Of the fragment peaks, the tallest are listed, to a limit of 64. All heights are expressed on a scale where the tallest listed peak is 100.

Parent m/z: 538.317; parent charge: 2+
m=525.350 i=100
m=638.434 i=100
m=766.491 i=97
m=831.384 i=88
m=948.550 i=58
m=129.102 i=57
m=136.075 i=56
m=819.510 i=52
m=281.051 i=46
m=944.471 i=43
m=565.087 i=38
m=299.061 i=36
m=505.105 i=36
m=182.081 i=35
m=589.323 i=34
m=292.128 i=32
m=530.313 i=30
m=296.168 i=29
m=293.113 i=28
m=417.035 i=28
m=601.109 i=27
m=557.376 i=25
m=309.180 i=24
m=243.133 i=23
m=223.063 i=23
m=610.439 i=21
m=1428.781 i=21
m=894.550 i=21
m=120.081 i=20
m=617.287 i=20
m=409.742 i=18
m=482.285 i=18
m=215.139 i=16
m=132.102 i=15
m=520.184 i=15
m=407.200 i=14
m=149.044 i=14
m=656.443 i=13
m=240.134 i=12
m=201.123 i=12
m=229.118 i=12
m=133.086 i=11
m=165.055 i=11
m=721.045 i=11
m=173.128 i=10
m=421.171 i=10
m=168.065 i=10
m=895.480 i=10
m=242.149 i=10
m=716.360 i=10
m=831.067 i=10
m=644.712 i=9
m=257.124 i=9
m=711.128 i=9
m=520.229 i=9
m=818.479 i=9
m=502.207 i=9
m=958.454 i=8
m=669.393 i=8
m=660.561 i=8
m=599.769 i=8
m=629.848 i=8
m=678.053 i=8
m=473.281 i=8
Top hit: RAALIIQQY
Confidence in the match: very strong
Other possibilities: none in contention
Mods: none
Chemical formula: C49H82N14O13
Monoisotopic mass: 1074.6186 Da
Matched intensity: 31%
Protein's organism: Homo sapiens
Observed mass: 1074.619 Da
Order not shown by the fragments: R1-I5
Ion assignments:
136.075,Imm-Y
182.081,y1
292.128,y2-H2O
293.113,y2-NH3
421.171,y3-NH3
525.350,b5
610.439,a6
638.434,b6
766.491,b7
894.550,b8
Probably co-isolated: KEYVGIVRL, 2+, precursor 538.83. Ions: y1 132.102, y5 557.376, y6 656.443, y7 819.510, y8 948.550

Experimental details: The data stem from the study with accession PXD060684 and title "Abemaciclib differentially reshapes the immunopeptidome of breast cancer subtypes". Sample from Homo sapiens. Conditions of this sample: strain: CAMA-1; material: cell line; health: breast adenocarcinoma (HR+); treatment: abemaciclib. Which protease was used? None; the peptides were measured undigested. Run on LTQ FT.